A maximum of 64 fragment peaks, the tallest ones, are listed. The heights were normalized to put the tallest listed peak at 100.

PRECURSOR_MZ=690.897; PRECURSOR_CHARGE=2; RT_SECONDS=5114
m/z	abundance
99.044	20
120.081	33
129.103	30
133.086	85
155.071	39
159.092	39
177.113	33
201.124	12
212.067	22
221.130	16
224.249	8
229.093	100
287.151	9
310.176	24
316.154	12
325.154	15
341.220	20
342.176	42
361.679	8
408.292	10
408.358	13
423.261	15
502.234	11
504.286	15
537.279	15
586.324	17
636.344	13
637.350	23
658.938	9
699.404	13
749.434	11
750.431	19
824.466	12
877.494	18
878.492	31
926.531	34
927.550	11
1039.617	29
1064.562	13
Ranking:
* NNLINLLYIYK, 99%
Formula: C66H105N15O17
Explained intensity: 40%
Bond coverage: 7 of 10
Protein match: Uncharacterized protein (PF3D7_1013300, Q8IJR2)
Location: 59-69
Observed mass: 1379.779 Da
Residues the ladder does not order: N5-L6, Y10-K11
Annotated peaks: 129.103: y1-H2O | 212.067: b2-NH3 | 229.093: b2 | 310.176: y2 | 325.154: b3-NH3 | 341.220: int(NLI) | 342.176: b3 | 423.261: y3 | 586.324: y4 | 699.404: y5 | 926.531: y7 | 1039.617: y8

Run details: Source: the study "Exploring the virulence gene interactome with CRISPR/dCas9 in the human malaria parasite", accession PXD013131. The biological source of the sample is Plasmodium falciparum 3D7. Enzyme used for proteolysis: trypsin. Spectra were acquired by HCD fragmentation; the instrument was Q Exactive HF-X.